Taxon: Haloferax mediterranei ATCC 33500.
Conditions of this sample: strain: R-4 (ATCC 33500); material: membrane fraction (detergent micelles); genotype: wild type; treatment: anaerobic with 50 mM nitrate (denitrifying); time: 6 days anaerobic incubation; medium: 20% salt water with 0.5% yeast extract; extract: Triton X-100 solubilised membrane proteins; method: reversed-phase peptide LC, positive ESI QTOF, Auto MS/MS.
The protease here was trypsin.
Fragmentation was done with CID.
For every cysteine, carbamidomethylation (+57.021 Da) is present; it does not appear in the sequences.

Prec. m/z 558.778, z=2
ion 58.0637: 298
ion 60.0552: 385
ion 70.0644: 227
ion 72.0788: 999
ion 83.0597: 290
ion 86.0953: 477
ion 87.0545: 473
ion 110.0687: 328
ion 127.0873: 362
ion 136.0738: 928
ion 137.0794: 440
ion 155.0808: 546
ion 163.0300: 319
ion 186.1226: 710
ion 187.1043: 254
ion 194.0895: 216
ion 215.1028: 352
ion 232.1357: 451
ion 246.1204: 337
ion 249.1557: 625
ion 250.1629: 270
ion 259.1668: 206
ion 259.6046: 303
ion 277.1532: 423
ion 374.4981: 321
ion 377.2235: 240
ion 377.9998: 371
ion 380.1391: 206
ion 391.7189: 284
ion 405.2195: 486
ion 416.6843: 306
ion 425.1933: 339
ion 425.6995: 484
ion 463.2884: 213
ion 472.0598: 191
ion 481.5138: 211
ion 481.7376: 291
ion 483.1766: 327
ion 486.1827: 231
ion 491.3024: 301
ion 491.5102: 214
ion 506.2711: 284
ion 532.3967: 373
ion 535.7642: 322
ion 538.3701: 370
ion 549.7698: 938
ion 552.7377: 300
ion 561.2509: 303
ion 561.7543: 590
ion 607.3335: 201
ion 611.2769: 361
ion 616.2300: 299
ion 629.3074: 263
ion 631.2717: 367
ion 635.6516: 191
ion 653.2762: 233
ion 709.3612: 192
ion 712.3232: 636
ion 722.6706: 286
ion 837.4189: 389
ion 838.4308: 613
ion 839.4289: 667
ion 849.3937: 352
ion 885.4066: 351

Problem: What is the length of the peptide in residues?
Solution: The peptide has 10 residues.

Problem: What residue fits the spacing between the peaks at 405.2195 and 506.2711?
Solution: The gap comes to 101.0516. The residue that fits is threonine (T), residue mass 101.0477.

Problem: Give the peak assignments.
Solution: y5 = 611.28 | y6 +T = 712.32 | y7++ +H = 425.19 | y8++ +L = 481.74 | b2 +GP = 155.08 | b4 +LH = 405.22 | b5 +T = 506.27 | b8 +TYD = 885.41 | y7-NH3++ = 416.68 | a2 = 127.09 | precursor-H2O++ = 549.77 | imm(P) = 70.06 | imm(L/I) = 86.10 | imm(H) = 110.07 | imm(Y) = 136.07

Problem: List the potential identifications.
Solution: GPLHTTYDGR (99%)

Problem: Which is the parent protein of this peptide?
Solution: Nitrous-oxide reductase (nosZ, I3R9L6), residues 412 to 421.

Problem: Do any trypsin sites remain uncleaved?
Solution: No missed sites.

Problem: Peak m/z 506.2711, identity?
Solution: m/z 506.2711 is b5: the first 5 residues (GPLHT), charge 1+.